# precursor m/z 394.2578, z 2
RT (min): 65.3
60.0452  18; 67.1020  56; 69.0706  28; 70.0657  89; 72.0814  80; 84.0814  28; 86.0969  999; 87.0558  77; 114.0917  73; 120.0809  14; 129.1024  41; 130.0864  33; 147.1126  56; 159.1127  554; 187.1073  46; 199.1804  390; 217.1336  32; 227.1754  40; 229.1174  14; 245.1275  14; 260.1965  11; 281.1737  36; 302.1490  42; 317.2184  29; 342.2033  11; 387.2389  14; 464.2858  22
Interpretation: ILPFGIK (confidence 0.99)
PTMs: none
Elemental formula: C40H66N8O8
Mass error: +0.9 ppm
Share of listed intensity explained: 66%
Protein's organism: Priestia megaterium
Matched peaks:
70.0657: immonium P
84.0814: immonium K-NH3
86.0969: immonium L/I
120.0809: immonium F
129.1024: y1-H2O+
130.0864: y1-NH3+
147.1126: y1+
199.1804: a2+
217.1336: int PF-CO
227.1754: b2+
245.1275: int PF
260.1965: y2+
281.1737: y5++
302.1490: int PFG
317.2184: y3+
464.2858: y4+

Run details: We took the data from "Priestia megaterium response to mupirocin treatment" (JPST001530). The sample is from Priestia megaterium NBRC 15308 = ATCC 14581. Sample details: strain: NBRC 15308 (ATCC 14581). Proteolysis was carried out with trypsin. Spectra from Q Exactive.